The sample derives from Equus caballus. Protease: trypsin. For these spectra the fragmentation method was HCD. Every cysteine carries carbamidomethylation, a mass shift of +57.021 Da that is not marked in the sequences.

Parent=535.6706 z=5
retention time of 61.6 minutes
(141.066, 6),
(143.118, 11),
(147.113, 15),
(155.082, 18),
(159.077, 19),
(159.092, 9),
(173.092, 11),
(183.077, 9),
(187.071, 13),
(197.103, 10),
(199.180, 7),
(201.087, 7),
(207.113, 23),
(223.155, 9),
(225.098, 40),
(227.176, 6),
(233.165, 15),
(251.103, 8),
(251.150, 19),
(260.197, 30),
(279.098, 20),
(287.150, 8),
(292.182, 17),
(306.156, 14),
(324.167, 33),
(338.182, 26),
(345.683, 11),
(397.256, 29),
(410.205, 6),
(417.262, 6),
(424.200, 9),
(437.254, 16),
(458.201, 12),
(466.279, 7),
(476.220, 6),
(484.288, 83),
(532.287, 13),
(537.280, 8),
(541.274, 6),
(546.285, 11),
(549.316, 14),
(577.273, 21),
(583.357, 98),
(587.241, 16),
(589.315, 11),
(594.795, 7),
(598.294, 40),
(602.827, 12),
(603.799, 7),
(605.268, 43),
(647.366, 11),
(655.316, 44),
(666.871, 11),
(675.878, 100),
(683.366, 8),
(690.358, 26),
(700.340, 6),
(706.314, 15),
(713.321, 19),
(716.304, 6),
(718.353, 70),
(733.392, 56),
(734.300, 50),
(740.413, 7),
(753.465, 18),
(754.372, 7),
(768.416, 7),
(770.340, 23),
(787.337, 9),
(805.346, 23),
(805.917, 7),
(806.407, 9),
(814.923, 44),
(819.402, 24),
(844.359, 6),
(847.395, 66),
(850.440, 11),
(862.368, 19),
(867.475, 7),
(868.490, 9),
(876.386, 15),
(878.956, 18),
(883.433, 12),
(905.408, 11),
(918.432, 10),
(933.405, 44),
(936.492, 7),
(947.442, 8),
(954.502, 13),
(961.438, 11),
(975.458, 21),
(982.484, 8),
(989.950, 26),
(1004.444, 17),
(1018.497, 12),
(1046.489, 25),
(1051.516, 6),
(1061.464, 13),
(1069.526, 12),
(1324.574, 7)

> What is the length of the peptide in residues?
25 amino acid residues.

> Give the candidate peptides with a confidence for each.
1. IFRDGEEAGAYDGPRTADGIVSHLK: 99%

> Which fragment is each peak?
y1 147.11; internal-GP 155.08; internal-GE-CO 159.08; internal-TA 173.09; internal-EA-H2O 183.08; internal-GE 187.07; internal-SH-CO 197.10; internal-EA 201.09; internal-HL-CO 223.16; internal-SH 225.10; a2 233.17; internal-YD-CO 251.10; internal-HL 251.15; y2 260.20; internal-YD 279.10; y5 2+ 292.18; internal-VSH-H2O 306.16; internal-VSH 324.17; internal-SHL 338.18; y3 397.26; b3 417.26; b7 2+ 424.20; internal-IVSH 437.25; internal-RDGE 458.20; y4-H2O 466.28; y4 484.29; b4 532.29; internal-PRTAD 541.27; y5 583.36; b5 589.32; internal-PRTADG 598.29; y12 2+ 647.37; y13-H2O 2+ 666.87; y13 2+ 675.88; a6 690.36; b6-H2O 700.34; b6 718.35; y14 2+ 733.39; y7 753.47; y15-H2O 2+ 805.92; y15-NH3 2+ 806.41; y15 2+ 814.92; a7 819.40; b7 847.40; y16 2+ 850.44; y8 868.49; y17 2+ 878.96; b8 918.43; b18 2+ 961.44; b9 975.46; b19 2+ 989.95; a10 1018.50; b10 1046.49; b12 1324.57

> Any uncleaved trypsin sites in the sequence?
It contains 2, located after R3 and R15.

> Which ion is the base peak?
Peak at m/z 675.878, assigned y13 2+: the last 13 residues (GPRTADGIVSHLK), charge 2+.

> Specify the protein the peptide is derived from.
Protein disulfide-isomerase (PDIA3, A0A9L0SBW6), residues 105 to 129; it is shared, with other genes numbering 1.